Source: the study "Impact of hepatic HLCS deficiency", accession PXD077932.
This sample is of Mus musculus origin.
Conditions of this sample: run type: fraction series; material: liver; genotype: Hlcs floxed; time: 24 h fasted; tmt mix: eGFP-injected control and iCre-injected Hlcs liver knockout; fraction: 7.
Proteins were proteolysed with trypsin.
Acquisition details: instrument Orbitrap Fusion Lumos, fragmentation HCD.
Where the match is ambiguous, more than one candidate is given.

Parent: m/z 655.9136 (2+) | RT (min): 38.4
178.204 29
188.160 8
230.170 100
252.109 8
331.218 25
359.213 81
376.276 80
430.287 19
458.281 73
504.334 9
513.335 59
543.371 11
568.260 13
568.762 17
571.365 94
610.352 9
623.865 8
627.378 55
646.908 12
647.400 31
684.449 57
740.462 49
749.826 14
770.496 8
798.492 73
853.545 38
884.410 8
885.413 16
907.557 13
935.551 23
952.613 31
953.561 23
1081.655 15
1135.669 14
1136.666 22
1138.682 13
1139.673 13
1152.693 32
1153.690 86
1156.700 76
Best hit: [+229.1629]-EVLLNHK[+229.1629] [99%]
PTMs: a TMT 6/10/11-plex tag on the N-terminus and a TMT 6/10/11-plex tag on K7; Chemical formula: C54[13C]8H105N13[15N]2O15; Calculated monoisotopic mass: 1309.8124 Da; Explained intensity: 69%; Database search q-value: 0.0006; Protein: Cytochrome P450 2E1 (Cyp2e1, Q05421); Residues: 88-94
Peak assignments: cleaved tag = 230.170 | int(NH) = 252.109 | a1 = 331.218 | b1 = 359.213 | y1 = 376.276 | a2 = 430.287 | b2 = 458.281 | y2 = 513.335 | a3 = 543.371 | b3 = 571.365 | y3-NH3 = 610.352 | y3 = 627.378 | parent-H2O 2+ = 646.908 | parent-NH3 2+ = 647.400 | b4 = 684.449 | y4 = 740.462 | a5 = 770.496 | b5 = 798.492 | y5 = 853.545 | a6 = 907.557 | b6 = 935.551 | y6 = 952.613